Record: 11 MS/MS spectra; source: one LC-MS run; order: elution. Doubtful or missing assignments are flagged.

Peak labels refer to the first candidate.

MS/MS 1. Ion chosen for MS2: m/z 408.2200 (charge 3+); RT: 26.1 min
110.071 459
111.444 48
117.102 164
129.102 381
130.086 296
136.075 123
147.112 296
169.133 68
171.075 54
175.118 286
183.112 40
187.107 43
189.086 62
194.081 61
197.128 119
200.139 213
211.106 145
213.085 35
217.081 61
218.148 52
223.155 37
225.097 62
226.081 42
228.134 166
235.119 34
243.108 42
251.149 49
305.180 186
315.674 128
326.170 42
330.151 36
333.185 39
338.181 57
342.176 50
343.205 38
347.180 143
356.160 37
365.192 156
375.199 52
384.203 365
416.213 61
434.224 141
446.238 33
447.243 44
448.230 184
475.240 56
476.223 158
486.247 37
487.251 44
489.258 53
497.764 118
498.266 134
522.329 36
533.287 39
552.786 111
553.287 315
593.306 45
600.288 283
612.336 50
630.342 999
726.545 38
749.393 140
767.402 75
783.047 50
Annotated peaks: 110.071 (imm. H); 129.102 (y1-H2O); 130.086 (y1-NH3); 147.112 (y1); 169.133 (PV-CO internal); 189.086 (ES-CO internal); 197.128 (PV internal); 200.139 (a2); 211.106 (b2-NH3); 217.081 (ES internal); 218.148 (y2); 223.155 (IH-CO internal); 228.134 (b2); 235.119 (HP internal); 243.108 (QN internal); 251.149 (IH internal); 305.180 (y3); 315.674 (y6^2+); 326.170 (PVE internal); 342.176 (b3); 365.192 (NIH internal); 375.199 (y7-H2O^2+); 384.203 (y7^2+); 416.213 (y4-H2O); 434.224 (y4); 489.258 (y9-NH3^2+); 497.764 (y9^2+); 498.266 (y9^2+ iso1); 533.287 (y5); 552.786 (y10-H2O^2+); 553.287 (y10-NH3^2+); 612.336 (y6-H2O); 630.342 (y6); 749.393 (y7-H2O); 767.402 (y7)
Sequence: VQNIHPVESAK picked at isotope +1
Assignment confidence: likely, 70%
Other contenders: VQN(+0.98)IHPVESAK (long shot, 20%)
Deamidation and a 13C precursor both add about 1 Da.
Protein's organism: Homo sapiens; Precursor neutral mass: 1221.638 Da (M+1 peak)

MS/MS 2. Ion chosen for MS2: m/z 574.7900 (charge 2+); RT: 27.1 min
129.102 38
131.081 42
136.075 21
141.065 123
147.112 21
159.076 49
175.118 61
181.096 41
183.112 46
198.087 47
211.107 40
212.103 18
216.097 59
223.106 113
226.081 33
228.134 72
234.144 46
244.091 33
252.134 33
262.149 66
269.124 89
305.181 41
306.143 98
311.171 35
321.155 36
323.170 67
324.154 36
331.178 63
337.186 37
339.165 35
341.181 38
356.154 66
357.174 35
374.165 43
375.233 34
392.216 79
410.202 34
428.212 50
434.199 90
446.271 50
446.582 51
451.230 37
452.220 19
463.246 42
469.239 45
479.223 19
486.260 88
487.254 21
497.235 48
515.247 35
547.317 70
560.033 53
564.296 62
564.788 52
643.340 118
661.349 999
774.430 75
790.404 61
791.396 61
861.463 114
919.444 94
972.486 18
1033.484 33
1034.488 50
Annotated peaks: 129.102 (y1-H2O); 131.081 (a2); 141.065 (b2-H2O); 147.112 (y1); 159.076 (b2); 198.087 (QS-H2O internal); 216.097 (QS internal); 234.144 (y2); 269.124 (b3-H2O); 305.181 (y3); 331.178 (y7^2+); 356.154 (b4-H2O); 357.174 (PTAS internal); 374.165 (b4); 392.216 (y4); 428.212 (PTASA internal); 463.246 (y5); 469.239 (b5-H2O); 486.260 (y10-H2O^2+); 487.254 (b5); 515.247 (PTASAS internal); 564.296 (y6); 643.340 (y7-H2O); 661.349 (y7); 774.430 (y8); 861.463 (y9); 972.486 (y10-NH3)
Sequence: GTQSLPTASASK picked at isotope +1
Assignment confidence: very likely, 90%
Elemental formula: C47H82N14O19; Bond coverage: 10 of 11; Protein's organism: Homo sapiens; Precursor neutral mass: 1147.565 Da (M+1 peak)

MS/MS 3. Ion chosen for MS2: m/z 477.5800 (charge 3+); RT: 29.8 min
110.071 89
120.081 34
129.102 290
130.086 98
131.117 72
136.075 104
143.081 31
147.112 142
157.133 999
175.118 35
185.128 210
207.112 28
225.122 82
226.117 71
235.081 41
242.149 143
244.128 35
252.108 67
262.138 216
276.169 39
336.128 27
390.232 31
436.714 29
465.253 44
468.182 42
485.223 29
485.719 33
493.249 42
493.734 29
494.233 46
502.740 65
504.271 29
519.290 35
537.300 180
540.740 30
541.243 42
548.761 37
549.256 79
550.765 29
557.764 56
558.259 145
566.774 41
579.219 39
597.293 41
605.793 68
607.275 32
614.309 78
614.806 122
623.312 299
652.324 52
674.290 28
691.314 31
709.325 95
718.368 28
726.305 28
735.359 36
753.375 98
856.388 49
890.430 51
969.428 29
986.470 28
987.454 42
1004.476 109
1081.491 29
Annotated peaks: 110.071 (imm. H); 120.081 (imm. F); 129.102 (y1-H2O); 130.086 (y1-NH3); 147.112 (y1); 157.133 (a2); 185.128 (b2); 242.149 (LQ internal); 244.128 (y2-H2O); 252.108 (NH internal); 262.138 (y2); 276.169 (FK internal); 390.232 (y3); 436.714 (y7-H2O^2+); 468.182 (NHTD internal); 493.249 (LQNH internal); 493.734 (y8-H2O^2+); 494.233 (y8-H2O^2+ iso1); 502.740 (y8^2+); 519.290 (y4-H2O); 537.300 (y4); 557.764 (y9-H2O^2+); 558.259 (y9-NH3^2+); 566.774 (y9^2+); 614.309 (y10-H2O^2+); 614.806 (y10-H2O^2+ iso1); 623.312 (y10^2+); 652.324 (y5); 735.359 (y6-H2O); 753.375 (y6); 890.430 (y7); 986.470 (y8-H2O); 987.454 (y8-NH3); 1004.476 (y8)
Sequence: AILQNHTDFKDK picked at isotope +1
Assignment confidence: very likely, 90%
Elemental formula: C63H100N18O20; Bond coverage: 10 of 11; Protein's organism: Homo sapiens; Precursor neutral mass: 1429.718 Da (M+1 peak)

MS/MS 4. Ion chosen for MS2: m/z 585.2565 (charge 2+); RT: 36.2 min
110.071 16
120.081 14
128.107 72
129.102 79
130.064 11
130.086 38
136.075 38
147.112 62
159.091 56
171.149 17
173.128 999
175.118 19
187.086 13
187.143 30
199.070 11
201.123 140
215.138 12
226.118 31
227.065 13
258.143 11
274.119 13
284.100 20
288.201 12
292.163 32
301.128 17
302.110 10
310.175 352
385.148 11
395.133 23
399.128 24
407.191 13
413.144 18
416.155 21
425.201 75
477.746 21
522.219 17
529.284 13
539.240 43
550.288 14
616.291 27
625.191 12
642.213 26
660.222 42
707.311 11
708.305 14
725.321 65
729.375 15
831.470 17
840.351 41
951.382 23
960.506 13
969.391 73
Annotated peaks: 129.102 (y1-H2O); 130.086 (y1-NH3); 136.075 (imm. Y); 147.112 (y1); 159.091 (imm. W); 173.128 (a2); 201.123 (b2); 274.119 (DW-CO internal); 292.163 (y2-H2O); 301.128 (WN internal); 302.110 (DW internal); 310.175 (y2); 407.191 (y3-H2O); 416.155 (DWN internal); 425.201 (y3); 522.219 (y4-NH3); 539.240 (y4); 725.321 (y5); 840.351 (y6); 951.382 (y7-H2O); 969.391 (y7)
Sequence: SIEDWNN(+0.98)YK
Assignment confidence: near certain, 99%
Elemental formula: C52H72N12O19; Bond coverage: 7 of 8; Protein's organism: Homo sapiens; Precursor neutral mass: 1168.498 Da

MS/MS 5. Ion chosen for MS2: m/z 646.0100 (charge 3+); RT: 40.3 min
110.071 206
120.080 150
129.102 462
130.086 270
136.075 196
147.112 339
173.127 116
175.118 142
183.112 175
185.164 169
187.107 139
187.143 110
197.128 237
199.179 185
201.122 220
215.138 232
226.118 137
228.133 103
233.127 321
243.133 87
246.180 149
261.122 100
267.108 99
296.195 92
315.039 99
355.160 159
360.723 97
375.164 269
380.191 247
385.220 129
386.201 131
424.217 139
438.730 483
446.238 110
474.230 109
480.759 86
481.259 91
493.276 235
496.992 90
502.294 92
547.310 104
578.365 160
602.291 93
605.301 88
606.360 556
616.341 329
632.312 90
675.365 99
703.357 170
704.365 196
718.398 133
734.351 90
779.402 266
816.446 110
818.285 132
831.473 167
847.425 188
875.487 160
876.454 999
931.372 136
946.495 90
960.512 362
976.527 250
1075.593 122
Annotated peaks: 110.071 (imm. H); 129.102 (y1-H2O); 130.086 (y1-NH3); 136.075 (imm. Y); 147.112 (y1); 197.128 (VP internal); 199.179 (a2); 215.138 (LE-CO internal); 226.118 (PQ internal); 228.133 (VQ internal); 233.127 (PY-CO internal); 243.133 (LE internal); 261.122 (PY internal); 267.108 (EH internal); 355.160 (PQE internal); 375.164 (PYN internal); 380.191 (LEH internal); 385.220 (y3-H2O); 386.201 (y3-NH3); 438.730 (y7^2+); 474.230 (VPYN internal); 480.759 (b8^2+); 481.259 (b8^2+ iso1); 493.276 (b4); 502.294 (y4); 578.365 (a5); 602.291 (PYNVQ internal); 606.360 (b5); 616.341 (y5); 779.402 (y6); 831.473 (b7); 876.454 (y7); 960.512 (b8)
Sequence: LLEHLPQEVPYNVQQK picked at isotope +1
Assignment confidence: very likely, 90%
Elemental formula: C88H139N23O26; Bond coverage: 9 of 15; Protein's organism: Homo sapiens; Precursor neutral mass: 1935.008 Da (M+1 peak)

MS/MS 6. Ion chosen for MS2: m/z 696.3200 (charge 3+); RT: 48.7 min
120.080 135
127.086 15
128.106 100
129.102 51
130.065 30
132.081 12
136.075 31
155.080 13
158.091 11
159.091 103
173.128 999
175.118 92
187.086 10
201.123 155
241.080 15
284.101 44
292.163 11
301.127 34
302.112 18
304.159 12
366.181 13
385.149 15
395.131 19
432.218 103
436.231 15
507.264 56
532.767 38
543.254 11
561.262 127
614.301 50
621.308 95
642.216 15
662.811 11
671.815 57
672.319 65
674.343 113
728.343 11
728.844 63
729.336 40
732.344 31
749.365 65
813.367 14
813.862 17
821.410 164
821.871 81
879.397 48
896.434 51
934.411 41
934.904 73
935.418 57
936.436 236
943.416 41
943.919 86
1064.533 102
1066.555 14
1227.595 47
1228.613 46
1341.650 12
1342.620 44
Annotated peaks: 120.080 (imm. F); 136.075 (imm. Y); 158.091 (y1-NH3); 159.091 (imm. W); 173.128 (a2); 175.118 (y1); 201.123 (b2); 292.163 (YK internal); 301.127 (WN internal); 302.112 (DW internal); 304.159 (y2); 432.218 (y3); 532.767 (y8^2+); 543.254 (y4-H2O); 561.262 (y4); 614.301 (y9^2+); 662.811 (y10-H2O^2+); 671.815 (y10^2+); 672.319 (y10^2+ iso1); 674.343 (y5); 728.844 (y11^2+); 813.367 (y12-NH3^2+); 813.862 (y12-NH3^2+ iso1); 821.410 (y6); 821.871 (y12^2+); 879.397 (y13^2+); 934.904 (y14-H2O^2+); 936.436 (y7); 943.919 (y14^2+); 1064.533 (y8); 1227.595 (y9); 1342.620 (y10)
Sequence: SIEDWNN(+0.98)YKDFLEQER
Assignment confidence: likely, 70%
Other contenders: SIEDWNNYKDFLEQER picked at isotope +1 (long shot, 15%)
Protein's organism: Homo sapiens; Precursor neutral mass: 2085.938 Da

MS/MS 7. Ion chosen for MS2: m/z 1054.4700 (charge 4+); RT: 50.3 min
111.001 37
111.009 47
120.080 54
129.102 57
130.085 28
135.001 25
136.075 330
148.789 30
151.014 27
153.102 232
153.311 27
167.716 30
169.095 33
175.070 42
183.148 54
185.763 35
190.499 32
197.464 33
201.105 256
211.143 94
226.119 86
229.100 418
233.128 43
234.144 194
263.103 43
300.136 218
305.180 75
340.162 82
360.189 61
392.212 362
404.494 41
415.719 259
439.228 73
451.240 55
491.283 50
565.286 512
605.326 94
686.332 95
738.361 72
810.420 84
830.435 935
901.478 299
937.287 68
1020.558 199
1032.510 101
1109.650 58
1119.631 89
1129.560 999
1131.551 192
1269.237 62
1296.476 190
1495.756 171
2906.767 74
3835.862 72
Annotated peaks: 120.080 (imm. F); 129.102 (y1-H2O); 130.085 (y1-NH3); 136.075 (imm. Y); 169.095 (AP internal); 175.070 (SS internal); 183.148 (PL-CO internal); 201.105 (b2-H2O); 211.143 (PL internal); 226.119 (PQ internal); 229.100 (PM internal); 234.144 (y2); 263.103 (FD internal); 300.136 (PMA internal); 305.180 (y3); 340.162 (PQN internal); 360.189 (PYV internal); 392.212 (y4); 415.719 (y8^2+); 439.228 (PQNV internal); 451.240 (y9^2+); 491.283 (y5); 565.286 (y11^2+); 605.326 (y6); 830.435 (y8); 901.478 (y9); 1032.510 (y10); 1129.560 (y11); 1131.551 (y32^3+); 1296.476 (b11)
Sequence: AFDEDEDDPYVPMRPGVATPLVSSSDYMPMAPQNVSASK picked at isotope +1
Assignment confidence: very likely, 90%
Elemental formula: C182H277N45O64S3; Bond coverage: 11 of 38; Protein's organism: Homo sapiens; Precursor neutral mass: 4213.851 Da (M+1 peak)

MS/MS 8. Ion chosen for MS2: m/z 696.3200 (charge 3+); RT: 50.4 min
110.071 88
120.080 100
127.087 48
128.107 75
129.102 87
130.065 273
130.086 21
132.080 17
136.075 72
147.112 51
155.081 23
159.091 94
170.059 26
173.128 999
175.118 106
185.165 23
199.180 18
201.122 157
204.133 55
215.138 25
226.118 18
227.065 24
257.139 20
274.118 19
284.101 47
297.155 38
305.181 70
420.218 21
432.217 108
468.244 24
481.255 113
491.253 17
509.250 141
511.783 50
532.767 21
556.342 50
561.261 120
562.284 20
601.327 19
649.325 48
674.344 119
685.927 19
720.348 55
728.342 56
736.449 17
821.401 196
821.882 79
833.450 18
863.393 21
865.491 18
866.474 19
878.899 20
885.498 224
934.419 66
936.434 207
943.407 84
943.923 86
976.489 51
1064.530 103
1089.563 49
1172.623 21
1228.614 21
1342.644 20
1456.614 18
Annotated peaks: 120.080 (imm. F); 136.075 (imm. Y); 159.091 (imm. W); 173.128 (a2); 175.118 (y1); 201.122 (b2); 432.217 (y3); 532.767 (y8^2+); 561.261 (y4); 674.344 (y5); 728.342 (y11^2+); 821.401 (y6); 878.899 (y13^2+); 934.419 (y14-H2O^2+); 936.434 (y7); 943.407 (y14^2+); 1064.530 (y8)
Sequence: SIEDWNNYKDFLEQER picked at isotope +1
Assignment confidence: very likely, 90%
Elemental formula: C92H132N24O32; Bond coverage: 10 of 15; Protein's organism: Homo sapiens; Precursor neutral mass: 2085.938 Da (M+1 peak)

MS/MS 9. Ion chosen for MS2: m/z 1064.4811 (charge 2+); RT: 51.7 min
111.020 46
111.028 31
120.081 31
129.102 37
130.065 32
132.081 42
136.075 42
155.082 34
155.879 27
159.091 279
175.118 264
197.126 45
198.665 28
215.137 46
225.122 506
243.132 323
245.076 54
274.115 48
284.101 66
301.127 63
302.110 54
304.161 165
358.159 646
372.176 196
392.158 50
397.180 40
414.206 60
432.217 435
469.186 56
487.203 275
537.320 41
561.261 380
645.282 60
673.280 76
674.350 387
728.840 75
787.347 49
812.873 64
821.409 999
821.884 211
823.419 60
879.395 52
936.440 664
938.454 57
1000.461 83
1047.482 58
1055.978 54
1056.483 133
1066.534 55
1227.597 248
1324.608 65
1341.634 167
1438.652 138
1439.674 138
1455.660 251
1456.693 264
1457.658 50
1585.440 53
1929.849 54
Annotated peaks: 120.081 (imm. F); 136.075 (imm. Y); 159.091 (imm. W); 175.118 (y1); 215.137 (a2); 225.122 (b2-H2O); 243.132 (b2); 245.076 (ED internal); 274.115 (DW-CO internal); 301.127 (WN internal); 302.110 (DW internal); 304.161 (y2); 358.159 (IED internal); 372.176 (b3); 392.158 (NNY internal); 414.206 (y3-H2O); 432.217 (y3); 469.186 (b4-H2O); 487.203 (b4); 561.261 (y4); 645.282 (b10-H2O^2+); 673.280 (b5); 674.350 (y5); 812.873 (y12-NH3^2+); 821.409 (y6); 936.440 (y7); 1055.978 (p-NH3^2+); 1056.483 (p-NH3^2+ iso1); 1227.597 (y9); 1324.608 (y10-NH3); 1341.634 (y10); 1438.652 (y11-NH3); 1455.660 (y11)
Sequence: (+42.01)-SIEDWNNYKDFLEQER
Assignment confidence: near certain, 99%
Elemental formula: C94H134N24O33; Bond coverage: 13 of 15; Protein's organism: Homo sapiens; Precursor neutral mass: 2126.948 Da

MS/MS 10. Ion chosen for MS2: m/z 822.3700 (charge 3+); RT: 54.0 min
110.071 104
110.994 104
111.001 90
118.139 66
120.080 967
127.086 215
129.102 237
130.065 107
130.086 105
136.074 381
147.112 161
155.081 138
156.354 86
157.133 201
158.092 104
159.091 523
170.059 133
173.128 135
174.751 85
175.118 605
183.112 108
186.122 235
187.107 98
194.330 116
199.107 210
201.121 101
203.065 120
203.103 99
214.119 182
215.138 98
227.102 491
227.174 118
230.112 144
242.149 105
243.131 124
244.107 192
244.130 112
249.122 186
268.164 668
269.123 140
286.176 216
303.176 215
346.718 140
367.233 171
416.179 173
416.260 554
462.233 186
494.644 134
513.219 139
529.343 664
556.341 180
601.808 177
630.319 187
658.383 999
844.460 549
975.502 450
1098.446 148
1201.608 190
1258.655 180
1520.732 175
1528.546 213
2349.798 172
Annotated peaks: 158.092 (y1-NH3); 159.091 (imm. W); 175.118 (y1); 244.107 (b2); 303.176 (y2); 416.179 (TGQE internal); 416.260 (y3); 529.343 (y4); 658.383 (y5); 844.460 (y6); 975.502 (y7); 1201.608 (y9)
Sequence: GWTGQESLSDSDPEMWELLQR picked at isotope +1
Assignment confidence: very likely, 85%
Other contenders: none of these (long shot, 15%)
Elemental formula: C106H158N28O38S; Bond coverage: 9 of 20; Protein's organism: Homo sapiens; Precursor neutral mass: 2464.088 Da (M+1 peak)

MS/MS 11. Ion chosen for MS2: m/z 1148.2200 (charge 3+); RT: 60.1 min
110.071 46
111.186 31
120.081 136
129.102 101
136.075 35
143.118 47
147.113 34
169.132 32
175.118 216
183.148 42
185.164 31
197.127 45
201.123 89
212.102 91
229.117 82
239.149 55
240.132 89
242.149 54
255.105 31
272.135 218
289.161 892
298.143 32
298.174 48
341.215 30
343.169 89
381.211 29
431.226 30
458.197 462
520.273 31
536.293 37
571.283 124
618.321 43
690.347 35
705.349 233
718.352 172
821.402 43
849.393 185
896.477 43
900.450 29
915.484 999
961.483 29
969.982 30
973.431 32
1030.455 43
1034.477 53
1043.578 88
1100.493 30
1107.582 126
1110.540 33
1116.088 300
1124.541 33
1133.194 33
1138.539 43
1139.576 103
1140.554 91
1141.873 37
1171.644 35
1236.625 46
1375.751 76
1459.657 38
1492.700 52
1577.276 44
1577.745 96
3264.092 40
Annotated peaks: 120.081 (imm. F); 175.118 (y1); 201.123 (IS internal); 229.117 (DL internal); 242.149 (IQ internal); 272.135 (y2-NH3); 289.161 (y2); 298.174 (PIS internal); 341.215 (QLV internal); 618.321 (y5); 705.349 (y6); 915.484 (y8); 1043.578 (y9); 1171.644 (y10); 1375.751 (y12); 1577.745 (b27^2+)
Sequence: (+42.01)-GEDLFMC(+57.02)MDIQLVEALC(+57.02)GFQKPISTLDNR
Assignment confidence: very likely, 90%
Elemental formula: C148H236N38O48S4; Bond coverage: 8 of 28; Protein's organism: Homo sapiens; Precursor neutral mass: 3441.638 Da

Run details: The biological material was derived from Homo sapiens. Digestion protease: trypsin. Note that fragmentation was by HCD.